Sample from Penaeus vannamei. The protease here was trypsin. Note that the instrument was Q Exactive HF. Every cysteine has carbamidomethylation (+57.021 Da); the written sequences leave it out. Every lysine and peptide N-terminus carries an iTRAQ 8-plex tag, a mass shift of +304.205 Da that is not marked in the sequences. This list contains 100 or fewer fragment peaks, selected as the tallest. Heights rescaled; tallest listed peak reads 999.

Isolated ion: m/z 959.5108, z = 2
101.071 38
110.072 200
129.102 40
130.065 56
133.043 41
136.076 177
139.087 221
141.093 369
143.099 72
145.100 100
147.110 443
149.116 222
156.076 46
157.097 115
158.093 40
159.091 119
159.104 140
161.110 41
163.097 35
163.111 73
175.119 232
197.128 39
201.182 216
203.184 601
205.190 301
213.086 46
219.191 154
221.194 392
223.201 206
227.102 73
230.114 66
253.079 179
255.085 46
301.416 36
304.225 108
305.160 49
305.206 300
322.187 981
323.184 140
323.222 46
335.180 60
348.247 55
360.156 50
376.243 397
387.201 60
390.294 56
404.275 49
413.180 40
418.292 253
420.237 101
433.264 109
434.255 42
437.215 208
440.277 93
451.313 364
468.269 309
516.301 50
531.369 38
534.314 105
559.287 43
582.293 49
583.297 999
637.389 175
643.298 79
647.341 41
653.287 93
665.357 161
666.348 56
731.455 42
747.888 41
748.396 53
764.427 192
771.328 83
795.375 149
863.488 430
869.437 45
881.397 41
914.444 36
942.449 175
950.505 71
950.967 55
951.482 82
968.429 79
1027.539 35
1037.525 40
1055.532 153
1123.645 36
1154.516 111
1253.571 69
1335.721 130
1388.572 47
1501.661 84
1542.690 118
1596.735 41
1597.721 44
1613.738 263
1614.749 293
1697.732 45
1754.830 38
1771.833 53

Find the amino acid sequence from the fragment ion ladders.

Precursor: m/z 959.5108; charge: 2+; neutral mass: 1917.007 Da.

y series, reading in from the C-terminus, initial value water plus a proton (19.018):
y1 451.313: +432.295 = K(+304.21)
y2 637.389: +186.076 = W
y4 863.488: +226.099 = maybe E + P; order not shown
y6 1123.645: +260.157 = maybe F + L/I; order not shown
y8 1335.721: +212.076 = maybe D + P; order not shown
MH+ exceeds the last y ion by 582.29, corresponding to maybe D + Y, or M + M(+15.99), after taking off the terminal +304.21; order not shown

b series (read from the N-terminus; start 1.007, a proton):
b1 468.269: +467.262 = Y with the terminal +304.21
b2 583.297: +115.028 = D
b4 795.375: +212.078 = maybe D + P; order not shown
b5 942.449: +147.074 = F
b6 1055.532: +113.083 = L/I

Putting the steps together: YD(212.078 Da)FL(226.099 Da)WK. This is not a full sequence. Leu and Ile weigh the same, so both are written L.

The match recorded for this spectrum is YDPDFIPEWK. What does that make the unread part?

212.078: PD, 212.080 by calculation
226.099: PE, 226.095 by calculation
Its calculated mass is 1917.013 Da, and the precursor gives 1917.007.

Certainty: firm, 99%
Peak annotations:
immonium Y: 136.076
immonium W: 159.091
int. PDF: 360.156
int. PEW: 413.180
a1: 440.277
y1: 451.313
b1: 468.269
b2: 583.297
y2: 637.389
b4: 795.375
y4: 863.488
a5: 914.444
b5: 942.449
p-H2O²⁺: 950.505
a6: 1027.539
b6-H2O: 1037.525
b6: 1055.532
y6: 1123.645
y8: 1335.721